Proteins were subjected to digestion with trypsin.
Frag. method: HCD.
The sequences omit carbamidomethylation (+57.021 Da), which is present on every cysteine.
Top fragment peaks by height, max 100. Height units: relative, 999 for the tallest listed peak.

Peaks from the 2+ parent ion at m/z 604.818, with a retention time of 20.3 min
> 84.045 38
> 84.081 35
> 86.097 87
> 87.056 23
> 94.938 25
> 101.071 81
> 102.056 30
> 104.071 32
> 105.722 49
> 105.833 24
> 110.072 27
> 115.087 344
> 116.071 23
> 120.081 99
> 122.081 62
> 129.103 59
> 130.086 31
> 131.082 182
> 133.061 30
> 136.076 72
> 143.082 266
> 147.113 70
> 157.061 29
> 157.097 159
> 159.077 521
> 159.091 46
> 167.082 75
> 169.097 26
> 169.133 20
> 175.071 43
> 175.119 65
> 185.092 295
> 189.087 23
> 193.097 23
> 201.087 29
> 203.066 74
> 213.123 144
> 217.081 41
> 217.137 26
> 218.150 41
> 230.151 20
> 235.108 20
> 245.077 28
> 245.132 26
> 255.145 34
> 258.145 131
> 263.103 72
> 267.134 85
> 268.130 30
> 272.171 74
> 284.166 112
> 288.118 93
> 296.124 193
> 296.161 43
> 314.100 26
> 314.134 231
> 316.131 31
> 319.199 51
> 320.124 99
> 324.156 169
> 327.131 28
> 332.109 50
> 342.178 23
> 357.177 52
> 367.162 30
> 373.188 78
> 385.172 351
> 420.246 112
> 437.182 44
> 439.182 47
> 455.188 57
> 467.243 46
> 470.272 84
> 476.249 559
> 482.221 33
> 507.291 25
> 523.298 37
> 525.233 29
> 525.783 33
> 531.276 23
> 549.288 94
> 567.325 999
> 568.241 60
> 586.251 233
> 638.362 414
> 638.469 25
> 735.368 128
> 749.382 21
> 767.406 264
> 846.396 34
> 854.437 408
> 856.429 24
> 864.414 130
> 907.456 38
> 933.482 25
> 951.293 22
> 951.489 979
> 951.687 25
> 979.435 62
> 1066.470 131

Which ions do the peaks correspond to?
175.119 y(1), 272.171 y(2), 470.272 y(4), 567.325 y(5), 638.362 y(6), 767.406 y(7), 854.437 y(8), 951.489 y(9), 476.249 y(9)^2+, 525.783 y(10)^2+, 159.077 b(2), 258.145 b(3), 255.145 y(2)-NH3, 933.482 y(9)-H2O, 467.243 y(9)-H2O^2+, 131.082 a(2), 230.151 a(3), 157.097 PS-CO internal, 167.082 PS-H2O internal, 169.097 AP internal, 185.092 PS internal, 189.087 SE-CO internal, 201.087 EA internal, 217.081 SE internal, 288.118 SEA internal, 296.124 PSE-H2O internal, 296.161 PPT internal, 314.134 PSE internal, 385.172 PSEA internal, 482.221 PSEAP internal, 84.045 immonium E-H2O, 102.056 immonium E

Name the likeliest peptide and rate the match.
SAVPSEAPPTPR, probability 99%